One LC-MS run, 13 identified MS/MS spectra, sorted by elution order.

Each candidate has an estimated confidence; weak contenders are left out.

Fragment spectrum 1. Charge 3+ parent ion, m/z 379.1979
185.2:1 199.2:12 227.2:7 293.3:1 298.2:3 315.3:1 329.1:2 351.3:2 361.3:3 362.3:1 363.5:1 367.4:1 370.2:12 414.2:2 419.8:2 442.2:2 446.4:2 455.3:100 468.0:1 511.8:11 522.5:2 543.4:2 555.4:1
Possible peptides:
- LIASSMDDRK | 0.90
Explained peaks:
a2	199.2
b2	227.2
b3	298.2
y7^2	419.8
y8-18^2	446.4
y8^2	455.3
y9^2	511.8

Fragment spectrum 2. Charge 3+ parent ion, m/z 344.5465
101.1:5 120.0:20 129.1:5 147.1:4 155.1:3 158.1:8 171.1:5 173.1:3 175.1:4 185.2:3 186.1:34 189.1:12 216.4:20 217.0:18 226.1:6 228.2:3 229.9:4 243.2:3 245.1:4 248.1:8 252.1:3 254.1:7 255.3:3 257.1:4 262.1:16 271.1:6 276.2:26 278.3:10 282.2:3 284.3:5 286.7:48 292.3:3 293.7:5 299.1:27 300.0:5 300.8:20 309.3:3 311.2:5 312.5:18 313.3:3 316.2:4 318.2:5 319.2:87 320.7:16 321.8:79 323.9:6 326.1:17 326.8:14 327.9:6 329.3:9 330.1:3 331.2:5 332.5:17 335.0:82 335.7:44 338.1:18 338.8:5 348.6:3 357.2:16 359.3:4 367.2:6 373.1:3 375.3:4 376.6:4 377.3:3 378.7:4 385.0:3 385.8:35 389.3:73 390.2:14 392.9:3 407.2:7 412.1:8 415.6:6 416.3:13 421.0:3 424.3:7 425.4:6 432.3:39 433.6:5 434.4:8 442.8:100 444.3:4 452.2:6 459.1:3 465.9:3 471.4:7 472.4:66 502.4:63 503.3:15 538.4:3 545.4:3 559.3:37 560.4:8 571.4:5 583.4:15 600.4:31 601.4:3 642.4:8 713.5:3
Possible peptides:
- FNKPLIATK | 0.99
Explained peaks:
imm. F	120.0
y1	147.1
y4^2	217.0
y2	248.1
b2	262.1
b5^2	300.8
y3	319.2
y6^2	321.8
b6^2	357.2
y7^2	385.8
y4	432.3
y8^2	442.8
y5	545.4
b5	600.4
b5+i	601.4
y6	642.4
b6	713.5

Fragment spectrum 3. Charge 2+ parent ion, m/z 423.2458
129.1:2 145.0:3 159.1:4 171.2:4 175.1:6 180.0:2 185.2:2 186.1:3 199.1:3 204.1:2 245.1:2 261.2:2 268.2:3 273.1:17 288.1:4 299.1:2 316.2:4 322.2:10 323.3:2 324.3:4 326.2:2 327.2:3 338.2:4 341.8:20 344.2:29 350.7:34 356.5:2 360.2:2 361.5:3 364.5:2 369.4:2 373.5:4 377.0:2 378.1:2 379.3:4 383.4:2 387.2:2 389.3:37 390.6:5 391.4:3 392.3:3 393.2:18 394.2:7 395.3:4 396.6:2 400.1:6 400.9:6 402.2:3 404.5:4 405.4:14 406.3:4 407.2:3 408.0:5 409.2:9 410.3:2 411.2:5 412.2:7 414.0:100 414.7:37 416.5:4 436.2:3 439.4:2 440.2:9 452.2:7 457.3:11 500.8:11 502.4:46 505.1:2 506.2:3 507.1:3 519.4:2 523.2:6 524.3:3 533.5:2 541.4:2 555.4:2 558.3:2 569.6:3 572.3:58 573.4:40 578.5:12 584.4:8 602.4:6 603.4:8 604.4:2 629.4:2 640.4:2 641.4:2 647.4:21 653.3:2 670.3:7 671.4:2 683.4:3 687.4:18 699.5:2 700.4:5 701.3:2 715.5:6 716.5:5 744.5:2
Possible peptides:
- TGNAITLR | 0.99
Explained peaks:
b2	159.1
y1	175.1
a3	245.1
b3	273.1
b4-18	326.2
b4-17	327.2
b4	344.2
y3	389.3
prec-18^2	414.0
b5-17	440.2
b5	457.3
y4	502.4
y5-18	555.4
b6	558.3
y5	573.4
y6	687.4
y7	744.5

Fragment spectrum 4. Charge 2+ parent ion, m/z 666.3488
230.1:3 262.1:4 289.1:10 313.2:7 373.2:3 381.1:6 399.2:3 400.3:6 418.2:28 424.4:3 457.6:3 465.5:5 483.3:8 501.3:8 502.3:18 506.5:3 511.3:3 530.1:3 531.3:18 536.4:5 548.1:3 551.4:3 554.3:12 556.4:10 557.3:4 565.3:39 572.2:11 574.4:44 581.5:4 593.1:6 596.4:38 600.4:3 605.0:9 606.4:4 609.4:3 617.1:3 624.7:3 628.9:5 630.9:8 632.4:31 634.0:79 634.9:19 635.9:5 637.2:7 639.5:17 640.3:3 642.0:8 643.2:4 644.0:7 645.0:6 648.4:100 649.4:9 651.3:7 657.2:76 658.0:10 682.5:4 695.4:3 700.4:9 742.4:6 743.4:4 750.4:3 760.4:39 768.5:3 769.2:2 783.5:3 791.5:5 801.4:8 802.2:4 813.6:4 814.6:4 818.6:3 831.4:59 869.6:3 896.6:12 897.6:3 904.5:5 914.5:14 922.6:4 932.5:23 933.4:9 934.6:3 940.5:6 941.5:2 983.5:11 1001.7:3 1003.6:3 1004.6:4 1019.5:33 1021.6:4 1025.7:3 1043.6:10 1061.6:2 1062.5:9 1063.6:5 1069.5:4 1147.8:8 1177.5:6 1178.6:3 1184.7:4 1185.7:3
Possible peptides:
- ALQSTAQTLENR | 0.99
Explained peaks:
y2	289.1
b3	313.2
y3	418.2
b5-18	483.3
b5	501.3
y4	531.3
b6-18	554.3
y10-18^2	565.3
b6	572.2
y10^2	574.4
y11^2	630.9
y5	632.4
prec-18^2	657.2
b7-18	682.5
b7	700.4
y6-18	742.4
y6	760.4
b8-18	783.5
b8	801.4
b8+i	802.2
y7	831.4
b9-18	896.6
b9-18+i	897.6
b9	914.5
y8	932.5
y8+i	933.4
y9	1019.5
b10	1043.6

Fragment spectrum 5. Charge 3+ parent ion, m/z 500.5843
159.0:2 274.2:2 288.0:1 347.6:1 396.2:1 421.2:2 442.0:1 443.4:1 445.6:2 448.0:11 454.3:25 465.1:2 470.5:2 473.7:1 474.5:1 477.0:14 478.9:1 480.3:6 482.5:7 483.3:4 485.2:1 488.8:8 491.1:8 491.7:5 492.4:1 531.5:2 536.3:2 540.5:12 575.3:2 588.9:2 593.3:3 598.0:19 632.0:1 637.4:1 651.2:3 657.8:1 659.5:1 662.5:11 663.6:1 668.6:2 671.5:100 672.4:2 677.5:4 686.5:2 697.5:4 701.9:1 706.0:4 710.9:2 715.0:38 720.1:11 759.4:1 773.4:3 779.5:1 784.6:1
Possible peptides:
- ASFDGDKKDFLEK | 0.99
Explained peaks:
b2	159.0
y11^3	448.0
y7^2	454.3
y12^3	477.0
y4	536.3
y9^2	540.5
y10-18^2	588.9
b6	593.3
y10^2	598.0
y5	651.2
y11-18^2	662.5
y11^2	671.5
b12^2	677.5
y12^2	715.0

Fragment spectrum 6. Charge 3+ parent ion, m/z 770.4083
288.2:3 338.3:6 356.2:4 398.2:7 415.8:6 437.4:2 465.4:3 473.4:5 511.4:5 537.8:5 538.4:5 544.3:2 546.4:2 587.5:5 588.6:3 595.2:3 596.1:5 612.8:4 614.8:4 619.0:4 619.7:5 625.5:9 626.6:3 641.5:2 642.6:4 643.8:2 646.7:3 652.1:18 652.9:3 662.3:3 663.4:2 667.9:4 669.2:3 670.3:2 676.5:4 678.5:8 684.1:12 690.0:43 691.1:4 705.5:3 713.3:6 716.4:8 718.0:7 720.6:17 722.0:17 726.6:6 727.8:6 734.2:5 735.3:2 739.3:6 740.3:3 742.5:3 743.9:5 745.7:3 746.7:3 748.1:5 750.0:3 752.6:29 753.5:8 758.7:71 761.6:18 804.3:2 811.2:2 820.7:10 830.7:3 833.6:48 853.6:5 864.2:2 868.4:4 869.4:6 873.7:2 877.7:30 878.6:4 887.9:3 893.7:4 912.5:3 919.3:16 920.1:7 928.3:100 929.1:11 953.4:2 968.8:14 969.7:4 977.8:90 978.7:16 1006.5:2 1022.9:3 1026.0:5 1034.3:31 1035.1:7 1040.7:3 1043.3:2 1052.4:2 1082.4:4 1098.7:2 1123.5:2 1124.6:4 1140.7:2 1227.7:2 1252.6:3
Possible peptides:
- ELIVTNSIHLDEDRKPSNTK | 0.99
Explained peaks:
b3	356.2
y5	546.4
y11^2 or y17^3	652.1
y18^3	690.0
y12^2	720.6
y14^2	820.7
y15^2	877.7
y16-18^2 or y16-17^2	919.3
y16^2	928.3
y17-18^2	968.8
y17^2	977.8
y18^2	1034.3

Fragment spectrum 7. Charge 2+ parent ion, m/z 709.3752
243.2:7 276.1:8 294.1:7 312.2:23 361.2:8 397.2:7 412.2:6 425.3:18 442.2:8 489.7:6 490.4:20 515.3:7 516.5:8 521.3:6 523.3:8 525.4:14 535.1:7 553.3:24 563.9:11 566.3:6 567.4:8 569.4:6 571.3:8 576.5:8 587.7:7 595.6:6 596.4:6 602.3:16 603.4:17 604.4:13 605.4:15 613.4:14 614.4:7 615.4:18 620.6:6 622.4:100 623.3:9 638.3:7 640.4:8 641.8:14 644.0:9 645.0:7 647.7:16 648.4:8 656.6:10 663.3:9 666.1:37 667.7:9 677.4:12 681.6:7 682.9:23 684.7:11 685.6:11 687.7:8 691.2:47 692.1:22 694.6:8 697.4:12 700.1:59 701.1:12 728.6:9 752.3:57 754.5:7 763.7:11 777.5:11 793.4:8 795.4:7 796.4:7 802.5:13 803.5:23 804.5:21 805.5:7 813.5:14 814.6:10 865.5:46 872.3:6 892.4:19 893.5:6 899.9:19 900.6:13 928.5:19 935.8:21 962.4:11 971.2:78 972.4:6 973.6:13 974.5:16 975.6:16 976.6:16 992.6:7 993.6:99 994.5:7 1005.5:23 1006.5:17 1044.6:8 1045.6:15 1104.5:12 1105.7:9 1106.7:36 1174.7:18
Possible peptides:
- SSHIQIFDTTLR | 0.99
Explained peaks:
b3-18	294.1
b3	312.2
a4	397.2
b4	425.3
y4	490.4
a5	525.4
b5	553.3
y5	605.4
y10^2 or b11^2	622.4
b6-18	648.4
y11^2	666.1
prec-18^2	700.1
y6	752.3
b7-18	795.4
b7	813.5
y7	865.5
b8	928.5
y8-17	976.6
y8	993.6
y8+i	994.5
y9	1106.7

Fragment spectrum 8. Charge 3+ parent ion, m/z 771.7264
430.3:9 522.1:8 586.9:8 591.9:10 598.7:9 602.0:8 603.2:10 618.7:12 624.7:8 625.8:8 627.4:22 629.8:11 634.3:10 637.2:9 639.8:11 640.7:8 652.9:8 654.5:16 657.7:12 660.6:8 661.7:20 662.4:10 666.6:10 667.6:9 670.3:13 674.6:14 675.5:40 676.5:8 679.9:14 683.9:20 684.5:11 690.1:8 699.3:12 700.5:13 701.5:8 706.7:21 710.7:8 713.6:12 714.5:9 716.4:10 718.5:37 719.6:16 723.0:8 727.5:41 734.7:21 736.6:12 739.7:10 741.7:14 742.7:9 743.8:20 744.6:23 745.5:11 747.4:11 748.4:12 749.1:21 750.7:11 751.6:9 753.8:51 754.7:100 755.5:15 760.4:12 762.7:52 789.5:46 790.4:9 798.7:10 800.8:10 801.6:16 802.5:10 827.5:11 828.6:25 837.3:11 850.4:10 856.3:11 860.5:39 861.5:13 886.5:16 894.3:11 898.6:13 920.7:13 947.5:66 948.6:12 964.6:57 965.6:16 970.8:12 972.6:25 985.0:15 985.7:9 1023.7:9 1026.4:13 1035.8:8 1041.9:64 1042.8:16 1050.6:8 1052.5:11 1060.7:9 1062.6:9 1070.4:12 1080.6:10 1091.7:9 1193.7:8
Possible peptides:
- VENKNEIAQVGAISAADEEIGR | 0.99
Explained peaks:
b11^2	591.9
b12^2	627.4
y6	718.5
y6+i	719.6
b14^2	727.5
b15^2	762.7
y7	789.5
y7+i	790.4
b16^2	798.7
y16^2	800.8
b7	827.5
b17^2 or y17-18^2	856.3
y8	860.5
y8+i	861.5
b8	898.6
b18^2	920.7
y9	947.5
y9+i	948.6
b20^2	1041.9
y10	1060.7
b21^2	1070.4

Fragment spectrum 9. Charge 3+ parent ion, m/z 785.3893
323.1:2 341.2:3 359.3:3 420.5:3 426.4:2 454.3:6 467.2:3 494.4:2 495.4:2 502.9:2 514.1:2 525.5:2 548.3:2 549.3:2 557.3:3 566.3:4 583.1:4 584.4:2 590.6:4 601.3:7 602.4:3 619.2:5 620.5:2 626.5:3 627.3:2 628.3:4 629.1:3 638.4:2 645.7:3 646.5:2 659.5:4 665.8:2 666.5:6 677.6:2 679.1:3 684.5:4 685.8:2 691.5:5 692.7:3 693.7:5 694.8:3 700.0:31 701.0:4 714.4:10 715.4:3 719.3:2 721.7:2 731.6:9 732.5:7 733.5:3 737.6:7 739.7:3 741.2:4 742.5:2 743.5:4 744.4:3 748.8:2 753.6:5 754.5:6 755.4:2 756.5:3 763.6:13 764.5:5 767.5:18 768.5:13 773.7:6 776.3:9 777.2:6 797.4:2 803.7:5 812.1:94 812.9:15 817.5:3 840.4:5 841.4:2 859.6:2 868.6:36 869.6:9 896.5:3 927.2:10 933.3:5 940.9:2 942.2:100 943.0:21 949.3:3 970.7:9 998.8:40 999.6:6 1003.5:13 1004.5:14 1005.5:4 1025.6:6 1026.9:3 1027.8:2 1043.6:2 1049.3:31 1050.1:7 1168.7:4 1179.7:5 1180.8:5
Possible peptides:
- SGLTLFLPHAYEGQGPEHSSAR | 0.99
Explained peaks:
b4	359.3
y5	557.3
y19^3	700.0
b7-18	714.4
b7-18+i	715.4
y20-18^3	731.6
y14^2	763.6
y15^2	812.1
y8	840.4
y8+i	841.4
y16^2	868.6
y17^2	942.2
y18^2	998.8
y10	1025.6
y19^2	1049.3

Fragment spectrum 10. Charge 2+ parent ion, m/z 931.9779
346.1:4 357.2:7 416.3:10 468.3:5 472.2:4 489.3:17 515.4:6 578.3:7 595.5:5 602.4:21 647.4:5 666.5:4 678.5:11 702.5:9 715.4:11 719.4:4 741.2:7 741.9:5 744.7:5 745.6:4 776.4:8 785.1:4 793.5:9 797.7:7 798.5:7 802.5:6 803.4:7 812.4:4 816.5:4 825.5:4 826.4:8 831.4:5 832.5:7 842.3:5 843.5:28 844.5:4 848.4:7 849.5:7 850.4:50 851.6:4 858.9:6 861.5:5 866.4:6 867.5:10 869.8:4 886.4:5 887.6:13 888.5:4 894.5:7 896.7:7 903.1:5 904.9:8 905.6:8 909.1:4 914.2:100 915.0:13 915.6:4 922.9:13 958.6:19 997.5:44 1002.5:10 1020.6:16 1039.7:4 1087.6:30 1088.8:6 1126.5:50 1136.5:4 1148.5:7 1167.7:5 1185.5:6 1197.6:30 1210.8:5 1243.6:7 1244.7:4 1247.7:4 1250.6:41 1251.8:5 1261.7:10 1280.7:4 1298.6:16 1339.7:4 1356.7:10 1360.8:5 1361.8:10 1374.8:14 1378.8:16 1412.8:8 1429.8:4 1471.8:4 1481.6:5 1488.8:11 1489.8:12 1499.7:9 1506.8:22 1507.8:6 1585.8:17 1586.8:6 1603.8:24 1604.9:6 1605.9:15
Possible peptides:
- EKVQQYEDQIINDLK | 0.99
Explained peaks:
b4-17	468.3
y4-17	472.2
y4	489.3
y5	602.4
y6	715.4
b6	776.4
y13^2	803.4
y7-18	825.5
y7	843.5
y7+i	844.5
y14^2	867.5
b7	905.6
prec-18^2	922.9
y8	958.6
b8-18	1002.5
b8	1020.6
y9	1087.6
y9+i	1088.8
b9	1148.5
b10-18	1243.6
y10	1250.6
y10+i	1251.8
b10	1261.7
b11-18	1356.7
y11-18	1360.8
b11	1374.8
y11	1378.8
b12-17	1471.8
b12	1488.8
y12-17	1489.8
y12	1506.8
y12+i	1507.8
b13-18	1585.8
b13	1603.8
b13+i	1604.9
y13	1605.9

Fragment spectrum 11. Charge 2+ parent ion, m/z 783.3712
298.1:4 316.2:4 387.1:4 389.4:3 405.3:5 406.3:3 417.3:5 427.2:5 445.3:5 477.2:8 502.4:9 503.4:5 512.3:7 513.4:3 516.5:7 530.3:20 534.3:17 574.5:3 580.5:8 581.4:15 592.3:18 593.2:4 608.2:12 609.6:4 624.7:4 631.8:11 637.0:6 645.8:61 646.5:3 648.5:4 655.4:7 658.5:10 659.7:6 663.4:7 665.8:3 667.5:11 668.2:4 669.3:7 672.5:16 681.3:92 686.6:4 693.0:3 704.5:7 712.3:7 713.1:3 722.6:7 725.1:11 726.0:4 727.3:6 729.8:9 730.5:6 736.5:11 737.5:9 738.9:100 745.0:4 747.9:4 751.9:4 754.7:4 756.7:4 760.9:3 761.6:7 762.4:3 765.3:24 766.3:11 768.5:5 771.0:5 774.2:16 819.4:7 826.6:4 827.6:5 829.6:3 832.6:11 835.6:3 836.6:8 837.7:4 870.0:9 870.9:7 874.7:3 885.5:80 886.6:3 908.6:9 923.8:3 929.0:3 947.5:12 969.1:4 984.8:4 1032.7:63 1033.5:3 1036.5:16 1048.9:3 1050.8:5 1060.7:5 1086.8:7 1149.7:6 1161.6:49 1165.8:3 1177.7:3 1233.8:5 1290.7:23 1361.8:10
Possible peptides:
- SAEEIKQVFEEADA | 0.99
Explained peaks:
y4	405.3
b4	417.3
a5	502.4
b5-18	512.3
b5	530.3
y5	534.3
b10^2	581.4
b11^2	645.8
b6	658.5
b6+i	659.7
y6-18	663.4
y6	681.3
b13^2	738.9
b7-18	768.5
b8	885.5
b8+i	886.6
y8	908.6
b9	1032.7
b9+i	1033.5
y9	1036.5
y10	1149.7
b10	1161.6
b11	1290.7
b12	1361.8

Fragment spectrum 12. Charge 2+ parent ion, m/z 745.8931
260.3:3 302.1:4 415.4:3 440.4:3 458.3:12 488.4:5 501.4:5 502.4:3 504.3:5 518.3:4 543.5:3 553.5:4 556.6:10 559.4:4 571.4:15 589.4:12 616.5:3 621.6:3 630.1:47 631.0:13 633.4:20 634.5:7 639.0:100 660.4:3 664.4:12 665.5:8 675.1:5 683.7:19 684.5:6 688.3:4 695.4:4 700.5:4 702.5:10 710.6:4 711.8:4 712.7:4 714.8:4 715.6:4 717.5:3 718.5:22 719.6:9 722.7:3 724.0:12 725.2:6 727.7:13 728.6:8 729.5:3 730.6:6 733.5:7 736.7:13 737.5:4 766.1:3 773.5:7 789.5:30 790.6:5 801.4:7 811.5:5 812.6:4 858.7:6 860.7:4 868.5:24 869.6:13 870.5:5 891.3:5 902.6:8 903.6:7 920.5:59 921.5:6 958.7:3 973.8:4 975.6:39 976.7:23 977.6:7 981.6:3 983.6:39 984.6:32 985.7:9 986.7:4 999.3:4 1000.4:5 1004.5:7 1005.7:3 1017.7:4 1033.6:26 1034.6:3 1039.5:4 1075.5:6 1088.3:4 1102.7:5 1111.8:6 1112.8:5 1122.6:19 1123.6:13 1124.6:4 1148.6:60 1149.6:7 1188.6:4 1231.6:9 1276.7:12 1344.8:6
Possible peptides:
- TLKDIMAEAEELK | 0.99
Explained peaks:
y2	260.3
b4-18	440.4
b4	458.3
y4-17	501.4
y4	518.3
a5	543.5
b5-18	553.5
b5	571.4
y5	589.4
y11^2	639.0
y6-18	700.5
b6	702.5
y6	718.5
y6+i	719.6
b7	773.5
y7	789.5
y7+i	790.6
b8	902.6
y8	920.5
y8+i	921.5
y9	1033.6
y9+i	1034.6
b10	1102.7
y10	1148.6
y10+i	1149.6
b11	1231.6
y11	1276.7
b12	1344.8

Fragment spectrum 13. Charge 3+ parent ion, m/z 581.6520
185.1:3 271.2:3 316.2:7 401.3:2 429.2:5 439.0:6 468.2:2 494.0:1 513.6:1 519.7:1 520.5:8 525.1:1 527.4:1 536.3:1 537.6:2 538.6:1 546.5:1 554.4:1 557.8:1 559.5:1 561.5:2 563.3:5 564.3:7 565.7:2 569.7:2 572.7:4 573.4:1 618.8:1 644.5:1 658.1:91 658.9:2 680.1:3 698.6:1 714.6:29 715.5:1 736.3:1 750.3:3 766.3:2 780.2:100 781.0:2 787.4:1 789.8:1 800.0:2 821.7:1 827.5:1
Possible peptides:
- AIMLPPGLAFVAYSHR | 0.90
Explained peaks:
b2	185.1
b3	316.2
b4	429.2
y12^3	439.0
y14^3	520.5
y12^2	658.1
y13^2	714.6
y14^2	780.2

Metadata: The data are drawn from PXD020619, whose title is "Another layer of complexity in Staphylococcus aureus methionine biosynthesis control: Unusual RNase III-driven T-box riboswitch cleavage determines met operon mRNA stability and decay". The sample under study is from Staphylococcus aureus subsp. aureus str. Newman. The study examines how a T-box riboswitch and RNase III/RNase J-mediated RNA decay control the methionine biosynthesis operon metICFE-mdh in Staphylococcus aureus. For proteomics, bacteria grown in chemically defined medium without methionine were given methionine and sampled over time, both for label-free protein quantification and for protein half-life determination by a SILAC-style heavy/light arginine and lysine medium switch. Enzyme used for proteolysis: trypsin. These are CID spectra. Fragment masses are of low resolution, good to about 0.5 m/z.